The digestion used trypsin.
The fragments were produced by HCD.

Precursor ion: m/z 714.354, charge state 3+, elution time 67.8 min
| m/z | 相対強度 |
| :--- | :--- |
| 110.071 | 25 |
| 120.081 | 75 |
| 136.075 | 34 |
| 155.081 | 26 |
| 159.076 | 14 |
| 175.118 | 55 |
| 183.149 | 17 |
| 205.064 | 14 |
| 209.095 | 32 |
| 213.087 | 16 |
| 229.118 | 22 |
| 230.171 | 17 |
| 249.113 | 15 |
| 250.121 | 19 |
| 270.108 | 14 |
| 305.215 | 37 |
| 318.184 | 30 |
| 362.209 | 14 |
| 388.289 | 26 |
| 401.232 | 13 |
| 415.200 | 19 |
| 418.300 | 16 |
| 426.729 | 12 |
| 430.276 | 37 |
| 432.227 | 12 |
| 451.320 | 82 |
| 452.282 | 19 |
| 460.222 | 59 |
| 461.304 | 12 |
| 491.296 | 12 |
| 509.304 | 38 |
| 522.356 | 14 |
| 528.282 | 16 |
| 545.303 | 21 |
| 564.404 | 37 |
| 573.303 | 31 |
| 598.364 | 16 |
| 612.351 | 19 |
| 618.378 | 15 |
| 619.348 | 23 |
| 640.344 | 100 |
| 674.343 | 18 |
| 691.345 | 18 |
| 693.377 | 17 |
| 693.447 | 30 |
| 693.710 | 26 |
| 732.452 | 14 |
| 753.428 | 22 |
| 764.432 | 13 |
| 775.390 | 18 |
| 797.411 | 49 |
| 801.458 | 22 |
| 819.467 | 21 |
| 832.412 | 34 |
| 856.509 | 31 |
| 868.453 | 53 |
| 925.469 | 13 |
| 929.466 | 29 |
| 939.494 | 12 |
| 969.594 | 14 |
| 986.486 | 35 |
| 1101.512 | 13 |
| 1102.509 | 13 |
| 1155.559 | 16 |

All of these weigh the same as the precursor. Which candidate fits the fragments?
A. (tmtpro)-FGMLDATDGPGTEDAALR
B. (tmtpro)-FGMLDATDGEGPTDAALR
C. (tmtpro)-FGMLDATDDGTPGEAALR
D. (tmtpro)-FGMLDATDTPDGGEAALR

Result: A, (tmtpro)-FGMLDATDGPGTEDAALR. b and y ions matched: 16 for A, 13 for B, 11 for C and 11 for D.

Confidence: 99%
Marked peaks:
  640.344 b3
  120.081 immonium F
  175.118 y1
  868.453 b5
  509.304 b2
  430.276 y4
  305.215 intact tag
  986.486 y10
  832.412 y8
  929.466 y9
  753.428 b4
  545.303 y5
  452.282 b1
  612.351 a3
  674.343 y6
  775.390 y7
  528.282 y5-NH3
  1155.559 b8
  270.108 internal DGP
  1102.509 y11 isotope
  1101.512 y11
  491.296 b2-H2O
  939.494 b6